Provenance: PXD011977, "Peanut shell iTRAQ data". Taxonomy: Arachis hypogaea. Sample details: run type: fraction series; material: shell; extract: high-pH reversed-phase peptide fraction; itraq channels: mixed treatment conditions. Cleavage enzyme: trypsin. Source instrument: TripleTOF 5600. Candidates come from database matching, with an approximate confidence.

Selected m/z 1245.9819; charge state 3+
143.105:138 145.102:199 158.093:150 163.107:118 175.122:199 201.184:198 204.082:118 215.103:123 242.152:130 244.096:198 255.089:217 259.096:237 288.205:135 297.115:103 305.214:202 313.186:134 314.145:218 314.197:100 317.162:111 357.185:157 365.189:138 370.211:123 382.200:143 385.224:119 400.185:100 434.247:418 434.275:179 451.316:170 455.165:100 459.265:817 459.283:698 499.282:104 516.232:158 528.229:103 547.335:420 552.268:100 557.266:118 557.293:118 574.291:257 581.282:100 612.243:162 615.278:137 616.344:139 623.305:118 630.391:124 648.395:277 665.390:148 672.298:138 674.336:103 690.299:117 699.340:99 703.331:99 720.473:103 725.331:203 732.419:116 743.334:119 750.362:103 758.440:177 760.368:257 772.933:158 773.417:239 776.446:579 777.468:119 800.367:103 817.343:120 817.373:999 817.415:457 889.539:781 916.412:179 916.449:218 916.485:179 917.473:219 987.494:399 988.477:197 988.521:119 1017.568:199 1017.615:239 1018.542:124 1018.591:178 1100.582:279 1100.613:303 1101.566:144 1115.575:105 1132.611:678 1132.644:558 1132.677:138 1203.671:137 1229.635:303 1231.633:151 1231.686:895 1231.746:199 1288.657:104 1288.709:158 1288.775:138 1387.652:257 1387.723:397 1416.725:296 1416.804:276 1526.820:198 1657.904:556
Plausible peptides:
1) [iTRAQ8plex]-ELTQLQDVGQQLALAFSSDGTELAVGGEDGNLR (almost certain)
Elemental formula: C152[13C]7H259N44[15N]O58
Calculated mass: 3734.8906 Da
Precursor error: +8.9 ppm
Bond coverage: 21 of 32
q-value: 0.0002
Annotated peaks: 175.12 y1; 288.21 y2; 459.27 y4; 574.29 y5; 703.33 y6; 760.37 y7; 817.37 y8; 916.45 y9; 987.49 y10; 1100.58 y11; 1229.64 y12; 434.25 b1; 547.34 b2; 648.40 b3; 776.45 b4; 889.54 b5; 1017.57 b6; 1132.61 b7; 1231.69 b8; 1288.71 b9; 1657.90 b12; 158.09 y1-NH3; 385.22 y3-NH3; 557.27 y5-NH3; 743.33 y7-NH3; 800.37 y8-NH3; 400.19 y8-H2O(2+); 758.44 b4-H2O; 1115.58 b7-NH3; 1526.82 b11-H2O; 215.10 internal DV; 242.15 internal QL; 313.19 internal QLA; 314.15 internal GQQ; 370.21 internal QLQ; 305.21 tag ion